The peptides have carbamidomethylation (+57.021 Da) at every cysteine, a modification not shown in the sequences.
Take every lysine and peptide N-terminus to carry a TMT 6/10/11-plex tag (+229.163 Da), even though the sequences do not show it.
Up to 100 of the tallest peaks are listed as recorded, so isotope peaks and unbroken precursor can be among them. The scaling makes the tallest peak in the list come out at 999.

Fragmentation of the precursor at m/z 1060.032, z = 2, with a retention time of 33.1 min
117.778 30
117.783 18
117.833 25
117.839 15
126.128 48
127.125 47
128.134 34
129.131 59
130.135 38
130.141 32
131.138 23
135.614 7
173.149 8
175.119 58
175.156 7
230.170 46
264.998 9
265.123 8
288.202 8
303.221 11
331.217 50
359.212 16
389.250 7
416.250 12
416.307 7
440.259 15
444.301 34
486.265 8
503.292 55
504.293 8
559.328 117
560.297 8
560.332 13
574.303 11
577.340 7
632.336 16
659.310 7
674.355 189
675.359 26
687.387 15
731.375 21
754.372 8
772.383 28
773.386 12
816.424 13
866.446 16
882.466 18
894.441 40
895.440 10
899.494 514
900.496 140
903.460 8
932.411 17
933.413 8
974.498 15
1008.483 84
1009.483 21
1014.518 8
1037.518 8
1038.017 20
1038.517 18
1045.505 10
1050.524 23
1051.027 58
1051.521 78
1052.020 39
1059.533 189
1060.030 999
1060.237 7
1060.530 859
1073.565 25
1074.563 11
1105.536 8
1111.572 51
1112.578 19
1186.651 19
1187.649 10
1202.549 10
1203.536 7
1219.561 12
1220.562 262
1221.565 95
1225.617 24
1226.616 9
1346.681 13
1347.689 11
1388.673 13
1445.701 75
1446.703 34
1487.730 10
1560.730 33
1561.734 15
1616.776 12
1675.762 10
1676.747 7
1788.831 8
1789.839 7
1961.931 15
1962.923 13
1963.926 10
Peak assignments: 175.12 y1 +R, 288.20 y2 +I, 389.25 y3 +T, 503.29 y4 +N, 632.34 y5 +E, 899.49 y8 +PAV, 1014.52 y9 +D, 1111.57 y10 +P, 1225.62 y11 +N, 1445.70 y13 +GY, 1560.73 y14 +D, 1675.76 y15 +D, 1788.83 y16 +L, 331.22 b1 +T, 444.30 b2 +L, 559.33 b3 +D, 674.36 b4 +D, 731.38 b5 +G, 894.44 b6 +Y, 1008.48 b7 +N, 1105.54 b8 +P, 1220.56 b9 +D, 1487.73 b12 +PAV, 1616.78 b13 +E, 486.27 y4-NH3, 882.47 y8-NH3, 1202.55 b9-H2O, 1203.54 b9-NH3, 303.22 a1, 416.31 a2, 866.45 a6, 1051.03 precursor-H2O^2+, 1060.03 precursor^2+, 230.17 tag ion, 126.13 tag reporter, 127.13 tag reporter, 128.13 tag reporter, 129.13 tag reporter, 130.14 tag reporter, 130.14 tag reporter, 131.14 tag reporter, 504.29 y4 isotope, 560.33 b3 isotope, 675.36 b4 isotope, 895.44 b6 isotope, 900.50 y8 isotope, 1009.48 b7 isotope, 1051.52 precursor-H2O^2+ isotope, 1052.02 precursor-H2O^2+ 2nd isotope, 1060.53 precursor^2+ isotope, 1112.58 y10 isotope, 1221.57 b9 isotope, 1226.62 y11 isotope, 1446.70 y13 isotope, 1561.73 y14 isotope, 1789.84 y16 isotope
Call: TLDDGYNPDPAVENTIR (99%)
PTMs: only the fixed ones
Molecular formula: C88[13C]4H144N23[15N]O33
Theoretical neutral mass: 2118.0432 Da
Neutral mass: 2118.049 Da

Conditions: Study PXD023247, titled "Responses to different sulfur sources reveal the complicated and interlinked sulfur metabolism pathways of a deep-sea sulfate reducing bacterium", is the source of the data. The sample was taken from Oceanidesulfovibrio marinus. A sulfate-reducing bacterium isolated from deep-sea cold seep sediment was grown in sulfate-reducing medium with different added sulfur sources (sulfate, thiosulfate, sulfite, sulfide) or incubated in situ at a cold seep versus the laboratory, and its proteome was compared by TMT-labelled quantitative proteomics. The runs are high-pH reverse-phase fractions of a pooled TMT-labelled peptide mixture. The sample: run type: fraction series; strain: CS1; material: cells. Digest: trypsin. Fragmentation was carried out by HCD, with Q Exactive Plus as the instrument.